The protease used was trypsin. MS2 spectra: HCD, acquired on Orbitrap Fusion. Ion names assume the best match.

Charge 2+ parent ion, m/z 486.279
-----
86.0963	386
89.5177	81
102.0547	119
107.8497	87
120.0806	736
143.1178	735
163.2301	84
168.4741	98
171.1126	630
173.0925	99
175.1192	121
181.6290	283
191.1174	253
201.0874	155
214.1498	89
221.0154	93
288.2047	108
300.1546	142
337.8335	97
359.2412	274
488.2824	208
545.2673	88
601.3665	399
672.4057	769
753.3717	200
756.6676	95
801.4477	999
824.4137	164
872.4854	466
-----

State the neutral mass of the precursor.
(m/z − 1.00728) × 2 = 970.543 Da.

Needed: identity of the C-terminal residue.
R, arginine.

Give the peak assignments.
immonium L/I = 86.0963, immonium E = 102.0547, a2 = 143.1178, b2 = 171.1126, int(AE-CO) = 173.0925, y1 = 175.1192, int(AE) = 201.0874, b3 = 300.1546, y3 = 359.2412, y4 = 488.2824, y5 = 601.3665, y6 = 672.4057, y7 = 801.4477, y8 = 872.4854

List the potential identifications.
VAEALELAR [firm, 99%]

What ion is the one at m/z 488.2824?
The identity of the m/z 488.2824 peak is y4: the last 4 residues (ELAR), charge 1+.

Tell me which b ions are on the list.
b2 and b3.

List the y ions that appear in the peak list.
y1, y3, y4, y5, y6, y7 and y8.

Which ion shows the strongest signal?
m/z 801.4477 is due to y7, that is, the last 7 residues (EALELAR), charge 1+.